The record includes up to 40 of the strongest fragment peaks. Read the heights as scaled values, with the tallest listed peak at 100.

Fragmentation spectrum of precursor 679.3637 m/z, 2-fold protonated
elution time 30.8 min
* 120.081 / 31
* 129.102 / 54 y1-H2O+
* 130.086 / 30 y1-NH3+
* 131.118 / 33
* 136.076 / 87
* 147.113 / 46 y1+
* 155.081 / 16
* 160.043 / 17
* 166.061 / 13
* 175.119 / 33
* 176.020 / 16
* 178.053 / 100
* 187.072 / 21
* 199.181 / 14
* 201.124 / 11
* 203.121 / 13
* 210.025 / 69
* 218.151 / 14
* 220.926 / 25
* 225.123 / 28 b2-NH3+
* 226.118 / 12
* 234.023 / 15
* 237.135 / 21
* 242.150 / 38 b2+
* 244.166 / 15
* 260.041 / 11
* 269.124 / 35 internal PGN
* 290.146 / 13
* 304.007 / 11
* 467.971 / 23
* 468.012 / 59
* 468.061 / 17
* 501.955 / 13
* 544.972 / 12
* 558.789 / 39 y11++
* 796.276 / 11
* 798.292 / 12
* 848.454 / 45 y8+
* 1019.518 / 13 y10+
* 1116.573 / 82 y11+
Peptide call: IQPGNPSCTLSLK
Reliability: 0.90
Other possibilities: nothing close
Modified residues: none
Mass error: +4.2 ppm
Backbone bonds with an ion: 4 of 12
Order not fixed by the main ion series: I1-Q2, G4-N5, P6-L12

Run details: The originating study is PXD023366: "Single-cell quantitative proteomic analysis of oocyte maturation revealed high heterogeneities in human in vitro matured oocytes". The analysed material came from Homo sapiens. Single oocytes lysed in RapiGest, reduced with DTT, alkylated with iodoacetamide, digested with trypsin, desalted on StageTips; label-free LC-MS/MS on a Q Exactive HF. Sample details: material: oocyte (single cell); time: germinal vesicle stage; treatment: none (immature). Proteolysis was carried out with trypsin. Fragmentation by HCD; spectra measured on Q Exactive HF.